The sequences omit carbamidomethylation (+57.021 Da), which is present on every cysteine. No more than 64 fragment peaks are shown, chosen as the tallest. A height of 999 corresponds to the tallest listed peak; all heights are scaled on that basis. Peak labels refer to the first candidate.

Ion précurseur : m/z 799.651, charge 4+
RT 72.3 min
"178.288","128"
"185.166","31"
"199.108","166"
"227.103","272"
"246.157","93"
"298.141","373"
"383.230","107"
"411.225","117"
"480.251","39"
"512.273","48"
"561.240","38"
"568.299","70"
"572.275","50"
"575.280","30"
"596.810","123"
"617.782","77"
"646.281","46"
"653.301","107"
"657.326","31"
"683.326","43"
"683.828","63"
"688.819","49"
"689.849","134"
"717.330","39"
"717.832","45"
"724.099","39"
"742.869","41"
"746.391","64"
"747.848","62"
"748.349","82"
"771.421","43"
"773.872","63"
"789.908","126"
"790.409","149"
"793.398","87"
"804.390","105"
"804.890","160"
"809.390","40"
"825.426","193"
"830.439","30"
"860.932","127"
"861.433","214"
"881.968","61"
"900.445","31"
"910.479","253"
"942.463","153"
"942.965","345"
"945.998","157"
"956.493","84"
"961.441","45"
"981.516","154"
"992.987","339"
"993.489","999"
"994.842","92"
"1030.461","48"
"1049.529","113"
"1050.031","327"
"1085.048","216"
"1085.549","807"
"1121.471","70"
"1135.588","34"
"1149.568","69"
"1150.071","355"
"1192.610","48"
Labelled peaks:
* 830.439 = y9
* 1135.588 = y12 +PAH
* 568.299 = y12^2
* 1192.610 = y13 +G
* 596.810 = y13^2
* 689.849 = y14^2 +W
* 746.391 = y15^2 +L
* 789.908 = y16^2 +S
* 825.426 = y17^2 +A
* 881.968 = y18^2 +I
* 910.479 = y19^2 +G
* 945.998 = y20^2 +A
* 981.516 = y21^2 +A
* 646.281 = b8
* 961.441 = b11 +PFA
* 1121.471 = b12 +C
* 790.409 = y16^2 13C
Peptide: TAGSSGANPFACIAAGIASLWGPAHGGANEAALK
Confidence: 0.90
Modifications: only the fixed ones
Theoretical neutral mass: 3194.5567 Da
Backbone bonds with an ion: 14 of 33
Species: Escherichia coli

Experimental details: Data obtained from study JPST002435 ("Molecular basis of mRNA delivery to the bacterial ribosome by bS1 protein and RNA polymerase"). The sample under study is from Escherichia coli. Sample conditions: fraction: peptide SEC fraction 6. Proteolytic enzyme: trypsin. Peptides were fragmented with HCD and the spectra were recorded on Orbitrap Fusion Lumos.